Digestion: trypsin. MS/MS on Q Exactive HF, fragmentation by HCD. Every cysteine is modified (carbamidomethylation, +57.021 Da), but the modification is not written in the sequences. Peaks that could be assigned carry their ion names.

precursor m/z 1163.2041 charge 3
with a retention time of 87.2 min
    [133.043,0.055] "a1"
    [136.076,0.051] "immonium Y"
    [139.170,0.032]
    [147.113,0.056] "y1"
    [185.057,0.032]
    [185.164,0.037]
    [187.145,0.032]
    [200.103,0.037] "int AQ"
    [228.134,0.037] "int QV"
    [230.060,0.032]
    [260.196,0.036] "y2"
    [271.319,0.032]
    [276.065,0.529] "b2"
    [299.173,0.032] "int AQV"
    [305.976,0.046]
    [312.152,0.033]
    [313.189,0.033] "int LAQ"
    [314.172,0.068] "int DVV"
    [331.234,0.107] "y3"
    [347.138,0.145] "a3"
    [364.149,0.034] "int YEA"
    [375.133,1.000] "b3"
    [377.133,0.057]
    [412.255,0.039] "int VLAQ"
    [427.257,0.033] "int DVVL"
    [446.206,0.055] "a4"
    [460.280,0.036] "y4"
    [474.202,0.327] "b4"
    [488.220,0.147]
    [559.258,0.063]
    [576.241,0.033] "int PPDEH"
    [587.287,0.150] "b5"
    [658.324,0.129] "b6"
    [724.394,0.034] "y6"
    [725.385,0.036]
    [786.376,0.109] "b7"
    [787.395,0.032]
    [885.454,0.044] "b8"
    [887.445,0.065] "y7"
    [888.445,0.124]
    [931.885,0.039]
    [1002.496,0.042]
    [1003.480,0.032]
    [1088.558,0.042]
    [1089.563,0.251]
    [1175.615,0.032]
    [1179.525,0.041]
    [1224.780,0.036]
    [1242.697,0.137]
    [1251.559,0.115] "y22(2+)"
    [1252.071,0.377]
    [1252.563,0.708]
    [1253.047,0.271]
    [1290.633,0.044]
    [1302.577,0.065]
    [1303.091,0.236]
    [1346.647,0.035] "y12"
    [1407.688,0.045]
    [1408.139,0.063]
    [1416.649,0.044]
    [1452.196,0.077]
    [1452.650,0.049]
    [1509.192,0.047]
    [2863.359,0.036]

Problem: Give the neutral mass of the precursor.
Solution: From (m/z − 1.00728) × 3 we get 3486.590 Da.

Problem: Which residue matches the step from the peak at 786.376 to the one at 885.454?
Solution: The gap equals 99.078 and corresponds to valine (V), which has a residue mass of 99.068.

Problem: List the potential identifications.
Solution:
* CDVVLAQVTPPDEHGYCSLGTSVDYTYEAIK	99%